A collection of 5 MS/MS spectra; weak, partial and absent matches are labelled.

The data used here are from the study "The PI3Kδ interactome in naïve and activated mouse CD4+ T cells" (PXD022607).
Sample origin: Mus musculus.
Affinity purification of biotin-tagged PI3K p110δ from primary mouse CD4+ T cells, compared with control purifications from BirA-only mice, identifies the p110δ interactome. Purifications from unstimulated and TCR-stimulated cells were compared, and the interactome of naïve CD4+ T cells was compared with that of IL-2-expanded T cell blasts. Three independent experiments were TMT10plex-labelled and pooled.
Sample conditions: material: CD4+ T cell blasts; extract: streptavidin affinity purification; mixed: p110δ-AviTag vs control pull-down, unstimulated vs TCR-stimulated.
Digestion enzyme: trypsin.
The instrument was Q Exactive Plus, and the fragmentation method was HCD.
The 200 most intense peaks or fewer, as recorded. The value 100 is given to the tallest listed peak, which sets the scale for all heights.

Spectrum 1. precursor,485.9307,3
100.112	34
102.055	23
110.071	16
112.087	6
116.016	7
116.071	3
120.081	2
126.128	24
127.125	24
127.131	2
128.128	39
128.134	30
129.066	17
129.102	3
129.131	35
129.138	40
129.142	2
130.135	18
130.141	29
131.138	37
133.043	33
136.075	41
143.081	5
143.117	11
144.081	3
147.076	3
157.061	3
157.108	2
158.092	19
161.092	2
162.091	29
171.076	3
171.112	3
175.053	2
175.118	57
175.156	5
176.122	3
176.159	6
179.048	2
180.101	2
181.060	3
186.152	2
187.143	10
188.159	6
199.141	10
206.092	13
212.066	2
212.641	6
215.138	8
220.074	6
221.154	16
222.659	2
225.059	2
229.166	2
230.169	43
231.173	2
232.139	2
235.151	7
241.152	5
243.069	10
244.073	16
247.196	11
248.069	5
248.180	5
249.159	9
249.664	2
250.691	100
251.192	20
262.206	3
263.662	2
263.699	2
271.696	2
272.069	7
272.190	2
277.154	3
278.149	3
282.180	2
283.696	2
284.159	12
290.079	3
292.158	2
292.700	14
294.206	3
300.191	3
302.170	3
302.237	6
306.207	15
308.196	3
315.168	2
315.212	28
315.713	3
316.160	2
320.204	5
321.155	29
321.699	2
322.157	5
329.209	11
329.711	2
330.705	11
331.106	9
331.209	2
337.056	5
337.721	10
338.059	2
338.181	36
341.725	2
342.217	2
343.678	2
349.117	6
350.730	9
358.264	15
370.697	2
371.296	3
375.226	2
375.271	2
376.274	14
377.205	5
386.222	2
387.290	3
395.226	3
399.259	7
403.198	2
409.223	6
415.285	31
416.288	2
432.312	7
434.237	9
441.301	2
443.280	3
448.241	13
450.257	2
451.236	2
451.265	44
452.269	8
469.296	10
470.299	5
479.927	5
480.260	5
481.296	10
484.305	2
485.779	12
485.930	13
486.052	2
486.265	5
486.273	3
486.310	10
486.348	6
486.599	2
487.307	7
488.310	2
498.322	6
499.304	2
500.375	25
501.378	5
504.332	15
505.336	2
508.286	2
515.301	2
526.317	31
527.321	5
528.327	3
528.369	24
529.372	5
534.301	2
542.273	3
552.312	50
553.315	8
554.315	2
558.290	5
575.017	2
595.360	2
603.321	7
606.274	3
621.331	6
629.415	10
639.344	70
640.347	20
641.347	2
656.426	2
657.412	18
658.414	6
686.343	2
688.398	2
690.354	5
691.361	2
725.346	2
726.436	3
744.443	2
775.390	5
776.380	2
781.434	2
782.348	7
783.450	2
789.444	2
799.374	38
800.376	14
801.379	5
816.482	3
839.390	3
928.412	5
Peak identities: y1 +R at 175.12; y2 +Y at 338.18; y3 +L at 451.27; y4 +T at 552.31; y5 +S at 639.34; y6 +C[Carbamidomethyl] at 799.37; y7 +E at 928.41; b1 +[TMT6plex]-K at 358.26; b2 +G at 415.29; b3 +L at 528.37; b4 +E at 657.41; b4 2+ at 329.21; b5 2+ +C[Carbamidomethyl] at 409.22; y1-H2O at 157.11; y1-NH3 at 158.09; y2-NH3 at 321.16; y3-NH3 at 434.24; y4-H2O at 534.30; y5-H2O at 621.33; y6-NH3 at 782.35; b2-H2O 2+ at 199.14; b4-H2O 2+ at 320.20; a2 at 387.29; a3 at 500.38; a4 at 629.42; p-H2O 3+ at 479.93; p 3+ at 485.93; GL-CO internal at 143.12; GL internal at 171.11; TL-CO internal at 187.14; TL internal at 215.14; C[Carbamidomethyl]S-CO internal at 220.07; C[Carbamidomethyl]S internal at 248.07; LY-CO internal at 249.16; EC[Carbamidomethyl]-H2O internal at 272.07; LY internal at 277.15; STL-H2O internal at 284.16; EC[Carbamidomethyl] internal at 290.08; STL internal at 302.17; C[Carbamidomethyl]ST-H2O internal at 331.11; C[Carbamidomethyl]ST internal at 349.12; imm(E) at 102.06; imm(R-NH3) at 112.09; imm(C(cam)) at 133.04; imm(Y) at 136.08; whole tag at 230.17; reporter ion at 126.13; reporter ion at 127.13; reporter ion at 127.13; reporter ion at 128.13; reporter ion at 128.13; reporter ion at 129.13; reporter ion at 129.14; reporter ion at 129.14; reporter ion at 130.14; reporter ion at 130.14; reporter ion at 131.14; y1 M+1 at 176.12; whole tag M+1 at 231.17; y2-NH3 M+1 at 322.16; b4 2+ M+1 at 329.71; b2 M+1 at 416.29; y3 M+1 at 452.27; p-H2O 3+ M+1 at 480.26; p 3+ M+1 at 486.27; a3 M+1 at 501.38; b3 M+1 at 529.37; y4 M+1 at 553.32; y4 M+2 at 554.32; y5 M+1 at 640.35; y5 M+2 at 641.35; b4 M+1 at 658.41; y6 M+1 at 800.38; y6 M+2 at 801.38
First choice: [TMT6plex]-KGLEC[Carbamidomethyl]STLYR
Reliability: uncertain
Close rivals: K[TMT6plex]GLEC[Carbamidomethyl]STLYR (uncertain)

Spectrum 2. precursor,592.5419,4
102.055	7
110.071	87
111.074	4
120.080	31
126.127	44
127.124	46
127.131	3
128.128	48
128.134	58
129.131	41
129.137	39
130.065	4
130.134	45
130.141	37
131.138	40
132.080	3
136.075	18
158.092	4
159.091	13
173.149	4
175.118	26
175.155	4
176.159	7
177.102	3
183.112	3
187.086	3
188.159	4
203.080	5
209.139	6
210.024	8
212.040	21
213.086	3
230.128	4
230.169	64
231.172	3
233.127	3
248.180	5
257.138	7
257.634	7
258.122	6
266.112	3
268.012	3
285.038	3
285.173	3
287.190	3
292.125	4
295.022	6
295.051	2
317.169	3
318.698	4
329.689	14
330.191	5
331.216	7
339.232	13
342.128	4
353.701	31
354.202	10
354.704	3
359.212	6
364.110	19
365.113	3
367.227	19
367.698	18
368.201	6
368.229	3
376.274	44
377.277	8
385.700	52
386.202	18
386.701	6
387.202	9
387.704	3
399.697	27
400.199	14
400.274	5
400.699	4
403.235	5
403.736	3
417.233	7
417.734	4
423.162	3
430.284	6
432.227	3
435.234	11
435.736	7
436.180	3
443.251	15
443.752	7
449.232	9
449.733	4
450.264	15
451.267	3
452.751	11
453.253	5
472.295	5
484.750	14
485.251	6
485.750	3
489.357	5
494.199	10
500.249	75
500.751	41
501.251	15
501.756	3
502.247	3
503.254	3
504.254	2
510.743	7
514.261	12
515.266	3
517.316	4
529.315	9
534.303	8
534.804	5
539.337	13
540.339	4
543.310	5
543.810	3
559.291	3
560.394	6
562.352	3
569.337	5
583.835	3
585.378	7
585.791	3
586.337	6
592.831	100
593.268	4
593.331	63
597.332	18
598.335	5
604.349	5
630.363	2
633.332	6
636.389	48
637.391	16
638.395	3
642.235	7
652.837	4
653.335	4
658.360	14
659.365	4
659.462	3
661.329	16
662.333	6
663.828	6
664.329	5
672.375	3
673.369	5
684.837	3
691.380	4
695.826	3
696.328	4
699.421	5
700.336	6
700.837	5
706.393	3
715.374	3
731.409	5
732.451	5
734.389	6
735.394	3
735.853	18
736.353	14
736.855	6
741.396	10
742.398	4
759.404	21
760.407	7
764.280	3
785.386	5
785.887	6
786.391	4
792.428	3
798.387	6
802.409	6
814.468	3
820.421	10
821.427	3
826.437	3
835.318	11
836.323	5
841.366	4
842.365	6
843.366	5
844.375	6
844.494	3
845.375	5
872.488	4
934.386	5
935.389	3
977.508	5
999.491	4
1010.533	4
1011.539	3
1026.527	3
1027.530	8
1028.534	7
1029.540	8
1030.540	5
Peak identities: y1 +K[TMT6plex] at 376.27; y2 +Y at 539.34; y3 +P at 636.39; y3 2+ at 318.70; y6 +PE[Cation:Na]D at 999.49; y6 2+ at 500.25; y9 2+ +WVD at 700.34; y10 2+ +A at 735.85; y11 2+ +V at 785.39; b1 +[TMT6plex]-H at 367.23; b2 +M[Oxidation] at 514.26; b2 2+ at 257.63; b3 +F at 661.33; b4 +H at 798.39; b4 2+ at 399.70; b5 2+ +V at 449.23; b6 2+ +A at 484.75; b9 2+ +WVD at 684.84; y4-NH3 at 734.39; y4-NH3 2+ at 367.70; b2-CH4SO at 450.26; b3-CH4SO at 597.33; a1 at 339.23; a3 at 633.33; DP internal at 213.09; AW-CO internal at 230.13; AW internal at 258.12; DPE[Cation:Na] internal at 364.11; imm(H) at 110.07; imm(F) at 120.08; imm(Y) at 136.08; imm(W) at 159.09; whole tag at 230.17; reporter ion at 126.13; reporter ion at 127.12; reporter ion at 127.13; reporter ion at 128.13; reporter ion at 128.13; reporter ion at 129.13; reporter ion at 129.14; reporter ion at 130.13; reporter ion at 130.14; reporter ion at 131.14; imm(H) M+1 at 111.07; whole tag M+1 at 231.17; DPE[Cation:Na] internal M+1 at 365.11; y4-NH3 2+ M+1 at 368.20; b1 M+1 at 368.23; y1 M+1 at 377.28; b4 2+ M+1 at 400.20; b4 2+ M+2 at 400.70; b5 2+ M+1 at 449.73; b2-CH4SO M+1 at 451.27; b6 2+ M+1 at 485.25; b6 2+ M+2 at 485.75; y6 2+ M+1 at 500.75; y6 2+ M+2 at 501.25; y6 2+ M+3 at 501.76; b2 M+1 at 515.27; y2 M+1 at 540.34; b3-CH4SO M+1 at 598.34; y3 M+1 at 637.39; y3 M+2 at 638.40; b3 M+1 at 662.33; y9 2+ M+1 at 700.84; y4-NH3 M+1 at 735.39; y10 2+ M+1 at 736.35; y10 2+ M+2 at 736.86; y11 2+ M+1 at 785.89; y11 2+ M+2 at 786.39
First choice: [TMT6plex]-HM[Oxidation]FHVAWVDPEDPYK[TMT6plex] with a sodium ion in place of a proton (+21.982 Da); the site is not settled
Reliability: probable

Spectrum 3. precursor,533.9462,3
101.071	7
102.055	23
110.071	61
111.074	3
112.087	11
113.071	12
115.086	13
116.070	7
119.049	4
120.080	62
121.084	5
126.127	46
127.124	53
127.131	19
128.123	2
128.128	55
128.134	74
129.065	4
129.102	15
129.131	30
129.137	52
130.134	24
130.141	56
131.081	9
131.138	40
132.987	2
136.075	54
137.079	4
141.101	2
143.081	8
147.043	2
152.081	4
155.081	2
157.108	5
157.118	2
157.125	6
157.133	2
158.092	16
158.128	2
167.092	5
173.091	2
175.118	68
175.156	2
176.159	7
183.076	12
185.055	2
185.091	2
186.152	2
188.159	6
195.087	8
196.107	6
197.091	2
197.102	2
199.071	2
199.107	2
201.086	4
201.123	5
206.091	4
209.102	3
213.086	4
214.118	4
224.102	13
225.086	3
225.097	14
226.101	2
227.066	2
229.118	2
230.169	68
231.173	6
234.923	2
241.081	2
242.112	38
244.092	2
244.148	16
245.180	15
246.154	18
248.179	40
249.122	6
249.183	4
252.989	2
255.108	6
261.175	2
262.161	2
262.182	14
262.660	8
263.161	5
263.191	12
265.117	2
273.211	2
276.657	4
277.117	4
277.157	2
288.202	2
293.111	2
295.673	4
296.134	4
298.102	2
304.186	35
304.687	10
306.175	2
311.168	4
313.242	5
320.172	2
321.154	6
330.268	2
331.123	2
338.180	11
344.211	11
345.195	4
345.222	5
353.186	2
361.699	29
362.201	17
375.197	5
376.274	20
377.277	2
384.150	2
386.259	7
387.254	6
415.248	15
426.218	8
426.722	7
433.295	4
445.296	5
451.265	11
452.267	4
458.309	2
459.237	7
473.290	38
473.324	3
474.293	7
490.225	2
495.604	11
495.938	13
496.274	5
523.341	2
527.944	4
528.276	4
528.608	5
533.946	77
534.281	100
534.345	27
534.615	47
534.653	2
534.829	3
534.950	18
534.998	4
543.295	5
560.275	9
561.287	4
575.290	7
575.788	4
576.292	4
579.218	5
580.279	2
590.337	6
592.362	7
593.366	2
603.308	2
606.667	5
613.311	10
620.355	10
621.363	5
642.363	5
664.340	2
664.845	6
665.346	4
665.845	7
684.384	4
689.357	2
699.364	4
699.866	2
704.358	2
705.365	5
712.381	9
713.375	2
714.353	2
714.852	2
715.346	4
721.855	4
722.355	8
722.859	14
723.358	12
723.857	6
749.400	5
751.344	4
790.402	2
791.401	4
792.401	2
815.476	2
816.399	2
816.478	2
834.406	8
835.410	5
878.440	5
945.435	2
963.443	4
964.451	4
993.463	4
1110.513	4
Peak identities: y1 +R at 175.12; y2 +Y at 338.18; y3 +I at 451.27; y4 2+ +R at 304.19; y5 2+ +D at 361.70; y6 2+ +E at 426.22; y9 3+ +K[TMT6plex]FE at 495.60; b2 +DK[TMT6plex] at 473.29; b3 +F at 620.36; b4 +E at 749.40; b5 +E at 878.44; b6 +D at 993.46; b7 2+ +R at 575.29; y1-H2O at 157.11; y1-NH3 at 158.09; y2-H2O at 320.17; y2-NH3 at 321.15; y4-NH3 at 590.34; y4-NH3 2+ at 295.67; y5-NH3 at 705.37; y5-NH3 2+ at 353.19; y6-NH3 at 834.41; y7-NH3 at 963.44; y8-NH3 at 1110.51; b9-H2O 2+ at 704.36; a2 at 445.30; a3 at 592.36; p-H2O 3+ at 527.94; p 3+ at 533.95; imm(E) at 102.06; imm(R-NH3) at 112.09; imm(F) at 120.08; imm(Y) at 136.08; whole tag at 230.17; reporter ion at 126.13; reporter ion at 127.12; reporter ion at 127.13; reporter ion at 128.12; reporter ion at 128.13; reporter ion at 128.13; reporter ion at 129.13; reporter ion at 129.14; reporter ion at 130.13; reporter ion at 130.14; reporter ion at 131.14; imm(F) M+1 at 121.08; imm(Y) M+1 at 137.08; whole tag M+1 at 231.17; y4 2+ M+1 at 304.69; y5 2+ M+1 at 362.20; y6 2+ M+1 at 426.72; y3 M+1 at 452.27; b2 M+1 at 474.29; y9 3+ M+1 at 495.94; y9 3+ M+2 at 496.27; p-H2O 3+ M+1 at 528.28; p-H2O 3+ M+2 at 528.61; p 3+ M+1 at 534.28; p 3+ M+2 at 534.62; p 3+ M+3 at 534.95; b7 2+ M+1 at 575.79; b7 2+ M+2 at 576.29; a3 M+1 at 593.37; b3 M+1 at 621.36; y6-NH3 M+1 at 835.41; y7-NH3 M+1 at 964.45
First choice: DK[TMT6plex]FEEDRIYR
Reliability: secure

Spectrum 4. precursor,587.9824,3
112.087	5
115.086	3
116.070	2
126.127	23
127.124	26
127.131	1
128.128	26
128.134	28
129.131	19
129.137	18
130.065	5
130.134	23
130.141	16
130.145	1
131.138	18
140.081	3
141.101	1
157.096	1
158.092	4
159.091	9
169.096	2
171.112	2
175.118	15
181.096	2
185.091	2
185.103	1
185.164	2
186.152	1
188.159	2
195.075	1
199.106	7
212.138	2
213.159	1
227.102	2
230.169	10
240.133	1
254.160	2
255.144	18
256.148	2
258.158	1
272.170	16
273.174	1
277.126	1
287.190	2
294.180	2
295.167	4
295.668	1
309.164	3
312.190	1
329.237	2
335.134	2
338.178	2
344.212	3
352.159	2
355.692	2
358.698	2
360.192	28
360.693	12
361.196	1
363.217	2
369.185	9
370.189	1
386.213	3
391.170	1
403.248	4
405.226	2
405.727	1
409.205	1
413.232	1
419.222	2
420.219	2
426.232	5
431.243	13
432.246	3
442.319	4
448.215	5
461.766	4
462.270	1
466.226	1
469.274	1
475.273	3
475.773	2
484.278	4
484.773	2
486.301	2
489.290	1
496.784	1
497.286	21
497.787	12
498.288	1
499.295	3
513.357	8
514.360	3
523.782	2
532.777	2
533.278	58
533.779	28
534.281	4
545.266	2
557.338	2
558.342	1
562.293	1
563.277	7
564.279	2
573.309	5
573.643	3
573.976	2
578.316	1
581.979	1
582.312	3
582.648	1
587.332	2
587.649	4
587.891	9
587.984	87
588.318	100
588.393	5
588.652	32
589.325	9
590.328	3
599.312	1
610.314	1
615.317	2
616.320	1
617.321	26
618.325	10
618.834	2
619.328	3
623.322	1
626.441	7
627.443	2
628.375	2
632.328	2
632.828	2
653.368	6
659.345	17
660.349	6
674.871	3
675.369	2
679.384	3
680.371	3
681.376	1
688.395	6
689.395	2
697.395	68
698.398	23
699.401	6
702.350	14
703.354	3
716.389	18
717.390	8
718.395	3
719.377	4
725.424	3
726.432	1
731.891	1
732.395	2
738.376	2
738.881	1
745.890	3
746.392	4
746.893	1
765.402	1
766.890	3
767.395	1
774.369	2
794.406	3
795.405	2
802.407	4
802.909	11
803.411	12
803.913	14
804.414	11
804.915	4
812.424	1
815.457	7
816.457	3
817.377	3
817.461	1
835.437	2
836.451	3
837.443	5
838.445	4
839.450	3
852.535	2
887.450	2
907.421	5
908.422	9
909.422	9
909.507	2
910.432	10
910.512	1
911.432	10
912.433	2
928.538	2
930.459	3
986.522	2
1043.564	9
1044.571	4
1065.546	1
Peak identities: none made
First choice: unidentified

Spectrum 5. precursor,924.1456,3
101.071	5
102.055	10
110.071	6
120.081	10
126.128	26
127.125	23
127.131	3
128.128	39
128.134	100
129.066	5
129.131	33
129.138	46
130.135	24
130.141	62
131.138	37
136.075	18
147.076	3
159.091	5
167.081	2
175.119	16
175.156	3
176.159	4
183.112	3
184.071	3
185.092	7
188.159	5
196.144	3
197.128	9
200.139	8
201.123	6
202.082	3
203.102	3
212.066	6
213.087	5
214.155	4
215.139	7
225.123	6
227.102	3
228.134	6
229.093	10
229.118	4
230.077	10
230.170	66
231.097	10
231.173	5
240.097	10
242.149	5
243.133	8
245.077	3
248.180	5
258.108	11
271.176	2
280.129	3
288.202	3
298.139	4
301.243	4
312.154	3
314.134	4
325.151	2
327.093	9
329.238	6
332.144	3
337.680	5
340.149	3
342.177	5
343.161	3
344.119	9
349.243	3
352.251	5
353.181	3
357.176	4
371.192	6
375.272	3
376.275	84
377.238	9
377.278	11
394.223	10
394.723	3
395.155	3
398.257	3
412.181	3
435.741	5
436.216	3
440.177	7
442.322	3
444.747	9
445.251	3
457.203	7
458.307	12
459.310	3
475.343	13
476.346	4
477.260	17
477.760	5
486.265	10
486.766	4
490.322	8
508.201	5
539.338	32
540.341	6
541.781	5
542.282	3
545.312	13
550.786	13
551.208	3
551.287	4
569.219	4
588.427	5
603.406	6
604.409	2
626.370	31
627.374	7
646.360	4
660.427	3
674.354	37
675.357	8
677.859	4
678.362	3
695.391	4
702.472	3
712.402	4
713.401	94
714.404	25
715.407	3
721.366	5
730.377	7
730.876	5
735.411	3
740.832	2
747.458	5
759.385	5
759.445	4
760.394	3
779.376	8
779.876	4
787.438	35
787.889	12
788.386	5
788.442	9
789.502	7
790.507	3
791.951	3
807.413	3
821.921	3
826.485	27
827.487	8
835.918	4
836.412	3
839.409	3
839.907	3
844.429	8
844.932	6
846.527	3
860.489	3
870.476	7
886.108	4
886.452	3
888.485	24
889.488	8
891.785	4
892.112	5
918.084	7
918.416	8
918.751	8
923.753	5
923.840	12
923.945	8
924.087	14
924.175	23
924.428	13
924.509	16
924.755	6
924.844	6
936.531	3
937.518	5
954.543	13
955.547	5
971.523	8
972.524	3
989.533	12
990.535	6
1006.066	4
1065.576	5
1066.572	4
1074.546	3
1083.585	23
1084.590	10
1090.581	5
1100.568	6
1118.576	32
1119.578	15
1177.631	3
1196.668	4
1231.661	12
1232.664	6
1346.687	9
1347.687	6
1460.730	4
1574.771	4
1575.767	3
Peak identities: y1 +K[TMT6plex] at 376.28; y2 +Y at 539.34; y3 +S at 626.37; y4 +S at 713.40; y5 +I at 826.49; y6 +Q at 954.54; y7 +E at 1083.59; y8 +I at 1196.67; b2 +[TMT6plex]-SK[Succinyl] at 545.31; b3 +E at 674.35; b3 2+ at 337.68; b4 +L at 787.44; b4 2+ at 394.22; b5 +T at 888.49; b5 2+ at 444.75; b6 +T at 989.53; b7 +E at 1118.58; b8 +I at 1231.66; b9 +D at 1346.69; b10 +N at 1460.73; b11 +N at 1574.77; b11 2+ at 787.89; b12 2+ +I at 844.43; y4-H2O at 695.39; y6-H2O at 936.53; y6-NH3 at 937.52; y7-H2O at 1065.58; b5-H2O at 870.48; b5-H2O 2+ at 435.74; b6-H2O at 971.52; b6-H2O 2+ at 486.27; b7-H2O at 1100.57; b7-H2O 2+ at 550.79; b11-NH3 2+ at 779.38; b12-NH3 2+ at 835.92; a3 at 646.36; a4 at 759.45; a5 at 860.49; a7 at 1090.58; IS-H2O internal at 183.11; TT-H2O internal at 185.09; LT-H2O internal at 197.13; NI-CO internal at 200.14; IS internal at 201.12; DN-CO internal at 202.08; TT internal at 203.10; TE-H2O internal at 213.09; QI-CO internal at 214.16; LT internal at 215.14; EL-H2O internal at 225.12; NI internal at 228.13; NN internal at 229.09; ID internal at 229.12; DN internal at 230.08; TE internal at 231.10; EQ-H2O internal at 240.10; QI internal at 242.15; EL internal at 243.13; EQ internal at 258.11; TTE-H2O internal at 314.13; TTE internal at 332.14; NNI internal at 342.18; IDN internal at 343.16; DNN internal at 344.12; IEQ-H2O internal at 353.18; NIE internal at 357.18; IEQ internal at 371.19; IDNN internal at 457.20; imm(Q) at 101.07; imm(E) at 102.06; imm(Y) at 136.08; whole tag at 230.17; reporter ion at 126.13; reporter ion at 127.13; reporter ion at 127.13; reporter ion at 128.13; reporter ion at 128.13; reporter ion at 129.13; reporter ion at 129.14; reporter ion at 130.14; reporter ion at 130.14; reporter ion at 131.14; whole tag M+1 at 231.17; y1 M+1 at 377.28; b4 2+ M+1 at 394.72; b5 2+ M+1 at 445.25; b6-H2O 2+ M+1 at 486.77; y2 M+1 at 540.34; b7-H2O 2+ M+1 at 551.29; y3 M+1 at 627.37; b3 M+1 at 675.36; y4 M+1 at 714.40; y4 M+2 at 715.41; b11-NH3 2+ M+1 at 779.88; b11 2+ M+1 at 788.39; b4 M+1 at 788.44; y5 M+1 at 827.49; b12 2+ M+1 at 844.93; b5 M+1 at 889.49; y6 M+1 at 955.55; b6-H2O M+1 at 972.52; b6 M+1 at 990.54; y7-H2O M+1 at 1066.57; y7 M+1 at 1084.59; b7 M+1 at 1119.58; b8 M+1 at 1232.66; b9 M+1 at 1347.69; b11 M+1 at 1575.77
First choice: [TMT6plex]-SK[Succinyl]ELTTEIDNNIEQISSYK[TMT6plex]
Reliability: probable